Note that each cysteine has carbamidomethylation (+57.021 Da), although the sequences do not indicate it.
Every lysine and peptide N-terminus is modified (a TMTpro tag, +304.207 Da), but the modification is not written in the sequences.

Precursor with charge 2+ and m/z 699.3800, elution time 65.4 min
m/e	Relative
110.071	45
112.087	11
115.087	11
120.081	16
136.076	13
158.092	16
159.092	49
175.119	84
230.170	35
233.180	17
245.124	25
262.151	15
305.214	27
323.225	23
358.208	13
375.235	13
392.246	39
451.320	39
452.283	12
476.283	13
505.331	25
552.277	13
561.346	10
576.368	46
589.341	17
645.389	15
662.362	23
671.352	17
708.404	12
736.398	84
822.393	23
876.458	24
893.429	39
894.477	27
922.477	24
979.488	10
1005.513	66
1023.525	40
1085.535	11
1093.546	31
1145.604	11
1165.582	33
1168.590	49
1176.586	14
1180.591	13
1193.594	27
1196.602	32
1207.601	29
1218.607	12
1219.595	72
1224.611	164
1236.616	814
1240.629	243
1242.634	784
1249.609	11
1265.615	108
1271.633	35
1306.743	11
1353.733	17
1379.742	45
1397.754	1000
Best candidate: SIACWTLSR - 0.90
Molecular formula: C55[13C]7H101N15[15N]2O17S | Error: -0.2 ppm | Intensity explained: 37% | Backbone bonds with an ion: 8 of 8 | From protein: Transportin 2 (Tnpo2, D3ZER6) | Observed mass: 1396.745 Da | Residues the ladder does not order: none
Fragment annotation:
- 112.087: imm. R-NH3
- 158.092: y1-NH3
- 159.092: imm. W
- 175.119: y1
- 245.124: y2-NH3
- 262.151: y2
- 305.214: whole tag
- 358.208: y3-NH3
- 375.235: y3
- 392.246: b1
- 476.283: y4
- 505.331: b2
- 576.368: b3
- 662.362: y5
- 708.404: a4
- 736.398: b4
- 822.393: y6
- 893.429: y7
- 894.477: a5
- 922.477: b5
- 1005.513: b6-H2O
- 1023.525: b6
- 1397.754: prec

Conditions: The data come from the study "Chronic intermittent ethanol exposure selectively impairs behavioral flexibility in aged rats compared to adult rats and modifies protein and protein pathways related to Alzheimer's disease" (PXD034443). Derived from Rattus norvegicus. Sample details: material: hippocampus; time: young adult (8 weeks old at start); tmt mix: ethanol gavage and water gavage rats; fraction: 14. Peptides were produced with trypsin as the protease. These spectra were measured on Q Exactive HF.